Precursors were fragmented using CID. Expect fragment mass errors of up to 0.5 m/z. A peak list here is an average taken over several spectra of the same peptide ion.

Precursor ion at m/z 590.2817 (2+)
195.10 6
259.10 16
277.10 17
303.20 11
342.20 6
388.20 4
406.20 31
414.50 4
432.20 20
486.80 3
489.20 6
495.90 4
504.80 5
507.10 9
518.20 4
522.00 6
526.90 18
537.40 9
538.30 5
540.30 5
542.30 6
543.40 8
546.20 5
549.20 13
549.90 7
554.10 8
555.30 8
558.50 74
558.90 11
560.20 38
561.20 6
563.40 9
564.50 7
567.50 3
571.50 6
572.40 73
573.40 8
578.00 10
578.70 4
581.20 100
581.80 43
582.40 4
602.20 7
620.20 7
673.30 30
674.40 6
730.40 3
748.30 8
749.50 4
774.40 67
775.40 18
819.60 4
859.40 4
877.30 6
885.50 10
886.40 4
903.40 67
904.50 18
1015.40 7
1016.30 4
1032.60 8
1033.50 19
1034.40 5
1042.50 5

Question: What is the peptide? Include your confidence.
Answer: M[+15.9949]EETLQEGVK (99%)

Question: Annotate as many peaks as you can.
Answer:
- 259.10: b2-H2O
- 277.10: b2
- 303.20: y3
- 406.20: b3
- 432.20: y4
- 489.20: b4-H2O
- 507.10: b4
- 542.30: y5-H2O
- 560.20: y5
- 561.20: y5+i
- 581.20: precursor-H2O²⁺
- 602.20: b5-H2O
- 620.20: b5
- 673.30: y6
- 674.40: y6+i
- 730.40: b6-H2O
- 748.30: b6
- 774.40: y7
- 775.40: y7+i
- 859.40: b7-H2O
- 877.30: b7
- 885.50: y8-H2O
- 903.40: y8
- 904.50: y8+i
- 1032.60: y9
- 1033.50: b9
- 1034.40: b9+i